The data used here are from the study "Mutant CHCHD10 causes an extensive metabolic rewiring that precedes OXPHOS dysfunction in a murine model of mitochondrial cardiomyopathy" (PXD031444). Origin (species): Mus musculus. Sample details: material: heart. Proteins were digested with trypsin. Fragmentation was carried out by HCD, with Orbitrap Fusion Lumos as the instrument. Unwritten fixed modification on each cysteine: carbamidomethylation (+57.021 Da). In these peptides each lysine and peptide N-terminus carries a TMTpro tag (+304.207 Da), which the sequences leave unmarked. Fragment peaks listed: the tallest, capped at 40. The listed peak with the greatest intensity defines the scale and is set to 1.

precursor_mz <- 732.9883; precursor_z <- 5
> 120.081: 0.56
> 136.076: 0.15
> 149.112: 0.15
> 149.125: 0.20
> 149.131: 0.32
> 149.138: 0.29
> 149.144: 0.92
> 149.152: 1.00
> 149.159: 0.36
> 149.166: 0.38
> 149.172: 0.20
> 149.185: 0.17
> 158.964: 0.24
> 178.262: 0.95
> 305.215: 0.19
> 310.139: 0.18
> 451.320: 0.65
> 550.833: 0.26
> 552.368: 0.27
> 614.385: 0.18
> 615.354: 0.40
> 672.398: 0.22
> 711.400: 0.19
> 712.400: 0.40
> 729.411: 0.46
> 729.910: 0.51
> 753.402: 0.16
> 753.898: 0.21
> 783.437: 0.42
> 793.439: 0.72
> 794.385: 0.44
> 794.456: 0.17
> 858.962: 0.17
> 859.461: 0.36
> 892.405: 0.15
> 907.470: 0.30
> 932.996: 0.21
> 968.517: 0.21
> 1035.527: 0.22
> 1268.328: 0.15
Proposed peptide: TEDSGLQTQVIAAATQCALSTSQLVACTK, probability 0.90
Formula: C141[13C]14H264N38[15N]4O54S2 | Explained intensity: 21% | Bonds covered: 7 of 28 | From protein: Talin-1 (Tln1, P26039) | Residues: 693-721
Fragment matches: tag ion at 305.215, y1 at 451.320, y2 at 552.368, y3 at 712.400, y4 at 783.437, b5 at 794.385, b6 at 907.470, b7 at 1035.527